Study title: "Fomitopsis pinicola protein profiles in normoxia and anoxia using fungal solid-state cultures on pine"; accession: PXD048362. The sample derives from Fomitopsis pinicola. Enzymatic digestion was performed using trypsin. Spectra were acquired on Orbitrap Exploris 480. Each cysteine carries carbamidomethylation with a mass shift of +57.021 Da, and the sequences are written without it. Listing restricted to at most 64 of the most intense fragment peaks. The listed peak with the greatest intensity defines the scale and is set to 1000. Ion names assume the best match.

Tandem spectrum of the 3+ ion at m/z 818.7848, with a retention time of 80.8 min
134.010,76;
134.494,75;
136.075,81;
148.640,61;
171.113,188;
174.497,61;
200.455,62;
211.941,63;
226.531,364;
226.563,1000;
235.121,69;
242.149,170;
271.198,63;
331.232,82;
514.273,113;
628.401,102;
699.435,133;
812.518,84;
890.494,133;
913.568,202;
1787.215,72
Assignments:
* 331.232 = y3
* 628.401 = y6
* 699.435 = y7
* 812.518 = y8
* 913.568 = y9
* 171.113 = b2
* 242.149 = b3
* 136.075 = imm Y
Proposed sequence: LGAAYSIPHGITSCLTLAPTVALK
Conf.: fairly confident
PTMs: only the fixed ones | Molecular formula: C111H184N28O32S | Precursor mass error: -1.1 ppm | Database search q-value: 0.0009 | From protein: Uncharacterized protein (FOMPIDRAFT_1063307, S8EX32) | Precursor neutral mass: 2453.333 Da | Order not shown by the fragments: L1-G2, A4-L15, P19-V21, A22-K24